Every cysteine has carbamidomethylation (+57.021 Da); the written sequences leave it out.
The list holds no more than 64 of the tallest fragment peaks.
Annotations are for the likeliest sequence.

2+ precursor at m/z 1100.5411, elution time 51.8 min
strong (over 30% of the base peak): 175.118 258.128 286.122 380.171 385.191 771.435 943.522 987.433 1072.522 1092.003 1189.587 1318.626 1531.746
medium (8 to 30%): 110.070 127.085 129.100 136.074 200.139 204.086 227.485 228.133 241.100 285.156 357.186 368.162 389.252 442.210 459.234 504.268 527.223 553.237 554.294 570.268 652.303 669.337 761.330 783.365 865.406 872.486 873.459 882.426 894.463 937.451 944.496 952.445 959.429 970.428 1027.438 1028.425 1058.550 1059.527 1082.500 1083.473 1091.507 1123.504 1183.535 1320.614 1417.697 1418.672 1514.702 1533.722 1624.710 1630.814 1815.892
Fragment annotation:
- a(1), 127.085
- y(1), 175.118
- internal QV-CO, 200.139
- internal QV, 228.133
- a(2), 258.128
- internal VGQ, 285.156
- b(2), 286.122
- b(3)-NH3, 368.162
- b(3), 385.191
- y(3), 389.252
- b(4), 442.210
- b(5)-NH3, 553.237
- b(5), 570.268
- b(6)-NH3, 652.303
- b(6), 669.337
- y(7), 771.435
- y(8), 872.486
- y(9), 943.522
- y(10), 1058.550
- y(11), 1189.587
- y(12), 1318.626
- y(13), 1417.697
- y(14)-NH3, 1514.702
- y(14), 1531.746
- y(15), 1630.814
- y(17), 1815.892
First choice: [Delta:H(2)C(2)]-QMVGQVNVEMDATPGIDLTR, probability 0.90
PTMs: an acetaldehyde adduct on the N-terminus; Share of listed intensity explained: 55%; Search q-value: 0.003; From protein: IF rod domain-containing protein (KRT13, A0A3Q1LJB2); Measured neutral mass: 2199.068 Da; Order not shown by the fragments: Q1-M2, P14-D17, L18-T19

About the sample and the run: The sample is from Bos taurus. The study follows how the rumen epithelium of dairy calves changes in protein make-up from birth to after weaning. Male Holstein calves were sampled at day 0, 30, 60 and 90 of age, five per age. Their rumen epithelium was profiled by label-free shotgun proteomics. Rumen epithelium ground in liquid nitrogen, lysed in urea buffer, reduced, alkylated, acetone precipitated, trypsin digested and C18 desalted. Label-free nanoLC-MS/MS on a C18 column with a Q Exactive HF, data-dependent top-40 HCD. Experimental condition: strain: Holstein; material: rumen epithelium. The proteins were cleaved with trypsin. Acquisition: HCD on Q Exactive HF.